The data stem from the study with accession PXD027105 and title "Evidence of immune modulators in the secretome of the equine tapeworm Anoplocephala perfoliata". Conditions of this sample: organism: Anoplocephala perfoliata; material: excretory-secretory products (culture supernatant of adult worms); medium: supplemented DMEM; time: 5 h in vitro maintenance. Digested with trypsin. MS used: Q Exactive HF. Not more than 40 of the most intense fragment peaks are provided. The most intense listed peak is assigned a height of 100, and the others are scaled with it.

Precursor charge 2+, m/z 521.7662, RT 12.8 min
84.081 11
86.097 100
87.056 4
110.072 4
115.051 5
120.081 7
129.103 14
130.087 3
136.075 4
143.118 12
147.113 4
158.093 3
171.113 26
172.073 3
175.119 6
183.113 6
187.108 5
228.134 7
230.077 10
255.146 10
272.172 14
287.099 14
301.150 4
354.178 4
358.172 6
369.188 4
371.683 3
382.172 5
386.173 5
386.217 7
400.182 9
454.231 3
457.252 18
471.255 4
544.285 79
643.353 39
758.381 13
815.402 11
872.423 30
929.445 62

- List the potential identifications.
  IGGGDVSANPR (very strong, 99%)

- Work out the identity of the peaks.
  imm(L/I) = 86.097 | imm(N) = 87.056 | internal GG = 115.051 | a2 = 143.118 | y1-NH3 = 158.093 | b2 = 171.113 | internal GGG = 172.073 | y1 = 175.119 | internal VS = 187.108 | b3 = 228.134 | internal GGD = 230.077 | y2-NH3 = 255.146 | y2 = 272.172 | internal GGGD = 287.099 | y3-NH3 = 369.188 | b5-H2O = 382.172 | y3 = 386.217 | b5 = 400.182 | y4 = 457.252 | y5 = 544.285 | y6 = 643.353 | y7 = 758.381 | y8 = 815.402 | y9 = 872.423 | y10 = 929.445

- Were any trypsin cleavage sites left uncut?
  The peptide contains none.

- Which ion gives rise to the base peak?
  It is imm(L/I) at m/z 86.097: the immonium ion of leucine or isoleucine.